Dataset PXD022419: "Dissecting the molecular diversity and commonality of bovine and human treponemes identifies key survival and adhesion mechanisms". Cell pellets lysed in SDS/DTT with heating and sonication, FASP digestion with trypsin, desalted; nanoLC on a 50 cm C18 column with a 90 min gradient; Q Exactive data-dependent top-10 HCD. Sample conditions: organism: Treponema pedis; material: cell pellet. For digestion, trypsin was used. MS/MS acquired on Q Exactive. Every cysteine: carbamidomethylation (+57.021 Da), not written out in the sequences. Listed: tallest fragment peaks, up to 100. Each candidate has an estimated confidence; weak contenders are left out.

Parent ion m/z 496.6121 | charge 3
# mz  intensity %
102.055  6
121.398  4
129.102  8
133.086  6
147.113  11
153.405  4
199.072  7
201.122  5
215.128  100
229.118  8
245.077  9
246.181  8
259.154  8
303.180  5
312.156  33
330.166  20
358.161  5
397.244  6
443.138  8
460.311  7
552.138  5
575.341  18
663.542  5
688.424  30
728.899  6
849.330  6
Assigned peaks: 147.113 y_1 +K | 246.181 y_2 +V | 460.311 y_4 +TL | 575.341 y_5 +D | 688.424 y_6 +L | 330.166 b_3 +ESI | 129.102 y_1-H2O | 199.072 b_2-H2O | 312.156 b_3-H2O | 102.055 a_1 | 201.122 internal-SI | 229.118 internal-ID | 245.077 internal-DE | 358.161 internal-IDE
ID: ESIIDELLDTLVK
Confidence: confident, 99%
PTMs: none
Molecular formula: C66H114N14O24
Monoisotopic mass: 1486.8130 Da
Explained intensity: 52%
Bond coverage: 6 of 12
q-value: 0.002
From protein: PTS system transporter subunit IIA (TPE_0440, S6A2S9)
Position in protein: 33-45
Order not shown by the fragments: E1-I3, I4-L7, T10-L11